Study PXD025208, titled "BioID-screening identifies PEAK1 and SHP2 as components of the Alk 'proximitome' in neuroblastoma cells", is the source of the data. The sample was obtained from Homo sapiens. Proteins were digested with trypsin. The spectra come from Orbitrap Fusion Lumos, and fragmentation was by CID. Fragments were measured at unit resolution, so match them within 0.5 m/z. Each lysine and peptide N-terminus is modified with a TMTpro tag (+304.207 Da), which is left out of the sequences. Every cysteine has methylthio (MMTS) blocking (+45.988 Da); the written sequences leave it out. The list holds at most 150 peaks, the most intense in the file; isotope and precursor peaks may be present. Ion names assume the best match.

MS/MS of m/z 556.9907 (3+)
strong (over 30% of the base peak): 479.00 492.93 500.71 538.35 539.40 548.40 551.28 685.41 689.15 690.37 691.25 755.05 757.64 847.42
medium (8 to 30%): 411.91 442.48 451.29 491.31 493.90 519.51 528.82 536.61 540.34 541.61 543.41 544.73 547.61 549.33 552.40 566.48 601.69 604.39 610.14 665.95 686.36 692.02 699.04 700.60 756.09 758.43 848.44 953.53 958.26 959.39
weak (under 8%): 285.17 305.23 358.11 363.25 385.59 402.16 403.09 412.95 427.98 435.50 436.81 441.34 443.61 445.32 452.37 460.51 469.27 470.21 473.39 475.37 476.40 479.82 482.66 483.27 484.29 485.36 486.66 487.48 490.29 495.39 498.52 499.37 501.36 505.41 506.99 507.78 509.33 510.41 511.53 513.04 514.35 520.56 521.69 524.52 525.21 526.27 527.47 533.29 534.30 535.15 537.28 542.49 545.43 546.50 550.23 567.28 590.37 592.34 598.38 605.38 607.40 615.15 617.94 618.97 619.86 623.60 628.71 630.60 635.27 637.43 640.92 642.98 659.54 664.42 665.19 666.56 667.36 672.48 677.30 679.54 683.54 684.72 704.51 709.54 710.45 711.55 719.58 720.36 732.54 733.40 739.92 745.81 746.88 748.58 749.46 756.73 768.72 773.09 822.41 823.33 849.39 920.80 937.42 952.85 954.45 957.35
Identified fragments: 451.29 (y1 +K); 538.35 (y2 +S); 685.41 (y3 +F); 411.91 (y4^2 +H); 491.31 (b2 +SV); 604.39 (b3 +L); 732.54 (b4 +Q); 847.42 (b5 +D); 492.93 (b6^2 +H); 566.48 (b7^2 +F); 610.14 (b8^2 +S); 551.28 (parent-H2O^3); 452.37 (y1+i); 539.40 (y2+i); 605.38 (b3+i); 686.36 (y3+i)
Top candidate: SVLQDHFSK
Confidence in the match: high, 99%
Modified residues: only the fixed ones | Calculated monoisotopic mass: 1667.9492 Da | Precursor error: +0.6 ppm | Source protein: Nesprin-2 (SYNE2, Q8WXH0) | Location: 1830-1838 | Measured neutral mass: 1667.950 Da | Residues whose order the peaks leave open: S1-V2